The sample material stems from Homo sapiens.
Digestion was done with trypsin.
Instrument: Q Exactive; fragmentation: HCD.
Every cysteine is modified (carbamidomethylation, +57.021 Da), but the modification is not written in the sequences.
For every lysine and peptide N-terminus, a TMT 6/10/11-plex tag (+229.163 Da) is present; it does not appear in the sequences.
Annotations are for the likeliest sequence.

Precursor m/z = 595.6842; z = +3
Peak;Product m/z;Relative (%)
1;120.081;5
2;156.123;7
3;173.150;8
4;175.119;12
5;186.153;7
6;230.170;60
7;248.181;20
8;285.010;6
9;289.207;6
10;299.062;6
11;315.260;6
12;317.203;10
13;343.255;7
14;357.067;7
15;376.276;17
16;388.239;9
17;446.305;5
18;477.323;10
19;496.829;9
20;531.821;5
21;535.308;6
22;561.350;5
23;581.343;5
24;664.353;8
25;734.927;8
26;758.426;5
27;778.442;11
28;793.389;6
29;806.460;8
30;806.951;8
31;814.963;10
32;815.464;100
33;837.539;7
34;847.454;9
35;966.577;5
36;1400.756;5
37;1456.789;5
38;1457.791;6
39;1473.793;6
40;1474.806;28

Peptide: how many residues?
10 residues in total.

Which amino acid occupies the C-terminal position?
Lysine, written K.

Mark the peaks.
376.276 -> y1 | 477.323 -> y2 | 446.305 -> y4(2+) | 496.829 -> y5(2+) | 561.350 -> y6(2+) | 734.927 -> y9(2+) | 317.203 -> b1 | 388.239 -> b2 | 535.308 -> b3 | 664.353 -> b4 | 793.389 -> b5 | 289.207 -> a1 | 120.081 -> F immonium | 230.170 -> intact tag

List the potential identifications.
#1 SAFEETGKTK [near certain, 99%]

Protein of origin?
Protein canopy homolog 3 (CNPY3, Q9BT09), residues 61 to 70.